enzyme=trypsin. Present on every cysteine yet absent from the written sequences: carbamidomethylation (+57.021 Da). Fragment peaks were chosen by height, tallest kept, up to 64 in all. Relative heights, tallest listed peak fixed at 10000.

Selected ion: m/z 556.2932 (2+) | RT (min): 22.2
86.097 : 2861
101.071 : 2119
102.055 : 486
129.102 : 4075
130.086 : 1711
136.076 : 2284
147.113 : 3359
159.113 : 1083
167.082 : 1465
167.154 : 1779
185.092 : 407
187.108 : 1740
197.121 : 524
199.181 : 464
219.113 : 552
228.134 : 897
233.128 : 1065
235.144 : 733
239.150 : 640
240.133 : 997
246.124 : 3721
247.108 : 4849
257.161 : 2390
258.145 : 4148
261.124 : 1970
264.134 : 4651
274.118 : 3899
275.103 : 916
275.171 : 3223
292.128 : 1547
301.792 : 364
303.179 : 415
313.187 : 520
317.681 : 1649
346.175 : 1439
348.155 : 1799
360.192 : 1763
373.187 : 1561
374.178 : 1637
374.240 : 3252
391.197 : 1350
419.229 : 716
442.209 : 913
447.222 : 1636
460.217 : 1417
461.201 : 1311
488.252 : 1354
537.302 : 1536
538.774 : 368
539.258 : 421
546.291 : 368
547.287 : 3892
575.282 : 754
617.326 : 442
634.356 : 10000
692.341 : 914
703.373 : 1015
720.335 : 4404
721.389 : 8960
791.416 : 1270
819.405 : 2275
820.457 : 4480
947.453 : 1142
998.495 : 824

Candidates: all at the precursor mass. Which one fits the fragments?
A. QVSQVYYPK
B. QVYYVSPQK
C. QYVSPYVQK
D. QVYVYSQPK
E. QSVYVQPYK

The answer is C.

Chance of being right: 0.99
Explained peaks:
y5 634.356
y6 721.389
a2 264.134
y7 820.457
b6-18 720.335
y2-17 258.145
y1-18 129.102
b2-18 274.118
precursor-18^2+ 547.287
y1 147.113
y3 374.240
y2 275.171
y2-18 257.161
Imm-Y 136.076
b7-18 819.405
a1 101.071
PY internal 261.124
SPY internal 348.155
PYV internal 360.192
VS internal 187.108
y1-17 130.086
y5^2+ 317.681
YVSP internal 447.222
b3-18 373.187
b2 292.128
y4 537.302
SP-18 internal 167.082
b4-18 460.217
PYVQ internal 488.252
b3 391.197
b4-17 461.201
b8-18 947.453
VS-28 internal 159.113
PY-28 internal 233.128
y6-18 703.373
b2-17 275.103
VQ internal 228.134
b5 575.282
y5-17 617.326
SP internal 185.092